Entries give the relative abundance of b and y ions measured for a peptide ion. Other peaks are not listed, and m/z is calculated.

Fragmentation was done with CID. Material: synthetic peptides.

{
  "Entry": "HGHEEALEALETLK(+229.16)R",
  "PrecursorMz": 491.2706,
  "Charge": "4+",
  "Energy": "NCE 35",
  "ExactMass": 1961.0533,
  "msms": [[530.340, 100, "y7 2+"], [594.861, 88, "y8 2+"], [331.138, 58, "b6 2+"], [651.403, 50, "y9 2+"], [686.922, 40, "y10 2+"], [373.758, 37, "y4 2+"], [387.680, 30, "b7 2+"], [661.269, 30, "b6"], [295.620, 28, "b5 2+"], [438.279, 27, "y5 2+"], [452.201, 22, "b8 2+"], [659.307, 22, "b12 2+"], [477.569, 20, "b13 3+"], [434.605, 13, "y9 3+"], [590.232, 12, "b5"], [596.654, 10, "b14 3+"], [332.147, 8, "b3"], [231.098, 7, "b4 2+"], [353.896, 7, "y7 3+"], [461.189, 7, "b4"], [774.353, 7, "b7"], [458.284, 5, "y10 3+"], [608.783, 5, "b11 2+"], [609.005, 5, "y14 3+"], [751.443, 5, "y11 2+"], [175.119, 3, "y1"], [195.088, 3, "b2"], [330.217, 3, "y6 3+"], [396.910, 3, "y8 3+"], [494.821, 3, "y6 2+"], [532.377, 3, "y2"], [544.262, 3, "b10 2+"], [645.461, 3, "y3"], [249.508, 2, "y4 3+"], [258.789, 2, "b7 3+"], [266.692, 2, "y2 2+"], [323.234, 2, "y3 2+"], [406.191, 2, "b11 3+"]]
}

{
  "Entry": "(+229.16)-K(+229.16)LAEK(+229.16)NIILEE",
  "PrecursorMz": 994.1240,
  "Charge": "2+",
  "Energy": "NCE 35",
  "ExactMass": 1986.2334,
  "msms": [[799.534, 100, "b8 2+"], [920.597, 92, "b10 2+"], [742.992, 72, "b7 2+"], [856.076, 65, "b9 2+"], [686.450, 51, "b6 2+"], [900.592, 12, "b4"], [587.428, 8, "b1"], [1087.656, 8, "y7"], [1400.820, 5, "y10"], [629.429, 4, "b5 2+"], [700.512, 4, "b2"], [771.549, 4, "b3"], [1287.736, 4, "y9"], [1216.699, 3, "y8"], [1257.850, 2, "b5"], [730.398, 1, "y6"], [1484.977, 1, "b7"]]
}

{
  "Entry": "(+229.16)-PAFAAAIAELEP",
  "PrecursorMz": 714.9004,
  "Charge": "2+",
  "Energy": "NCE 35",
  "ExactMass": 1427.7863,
  "msms": [[871.524, 100, "b7"], [687.403, 92, "b5"], [616.366, 46, "b4"], [671.361, 46, "y6"], [758.440, 38, "b6"], [942.561, 38, "b8"], [1184.688, 38, "b10"], [487.240, 31, "y4"], [1071.604, 31, "b9"], [1313.730, 31, "b11"], [558.277, 15, "y5"], [545.328, 8, "b3"]]
}

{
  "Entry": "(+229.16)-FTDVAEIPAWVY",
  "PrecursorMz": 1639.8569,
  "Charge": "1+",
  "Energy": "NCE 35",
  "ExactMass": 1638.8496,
  "msms": [[1005.545, 100, "b7"], [892.461, 59, "b6"], [1458.783, 25, "b11"], [593.313, 18, "b3"], [763.419, 13, "b5"], [1359.715, 13, "b10"], [692.382, 10, "b4"], [1173.635, 9, "b9"], [1102.598, 2, "b8"]]
}